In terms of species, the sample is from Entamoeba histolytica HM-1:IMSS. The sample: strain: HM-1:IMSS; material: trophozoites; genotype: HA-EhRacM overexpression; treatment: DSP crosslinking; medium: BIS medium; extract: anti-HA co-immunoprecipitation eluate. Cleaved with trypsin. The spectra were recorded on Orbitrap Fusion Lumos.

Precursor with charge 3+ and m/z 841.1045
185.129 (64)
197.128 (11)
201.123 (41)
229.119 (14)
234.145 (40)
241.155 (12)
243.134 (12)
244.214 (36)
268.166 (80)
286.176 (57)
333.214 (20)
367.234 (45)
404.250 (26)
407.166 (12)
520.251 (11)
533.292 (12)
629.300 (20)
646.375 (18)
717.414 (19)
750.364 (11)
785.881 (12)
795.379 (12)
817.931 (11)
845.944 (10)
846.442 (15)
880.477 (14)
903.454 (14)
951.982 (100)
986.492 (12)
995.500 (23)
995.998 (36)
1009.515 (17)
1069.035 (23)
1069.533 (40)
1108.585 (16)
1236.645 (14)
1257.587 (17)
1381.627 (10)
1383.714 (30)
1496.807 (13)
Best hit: AITVFSPN[Deamidated]GHLFQVEYALEAVSK
Posterior probability: 0.95
Formula: C117H177N27O35
Monoisotopic mass: 2520.2900 Da
Error: +0.6 ppm
Share of listed intensity explained: 85%
Bonds covered: 19 of 22
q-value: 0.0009
What each peak is: b2 at 185.129 | internal-TV at 201.123 | internal-VE at 229.119 | y2 at 234.145 | internal-LE at 243.134 | b3-H2O at 268.166 | b3 at 286.176 | y3 at 333.214 | b4-H2O at 367.234 | y4 at 404.250 | internal-PN[Deamidated]GH at 407.166 | internal-PN[Deamidated]GHL at 520.251 | y5 at 533.292 | y6 at 646.375 | y7 at 717.414 | y15^2 at 845.944 | y15^2+i at 846.442 | y8 at 880.477 | y16^2 at 903.454 | y17^2 at 951.982 | b18-NH3^2 at 986.492 | y18^2 at 995.500 | y18^2+i at 995.998 | y9 at 1009.515 | y19^2 at 1069.035 | y19^2+i at 1069.533 | y10 at 1108.585 | y11 at 1236.645 | y12 at 1383.714 | y13 at 1496.807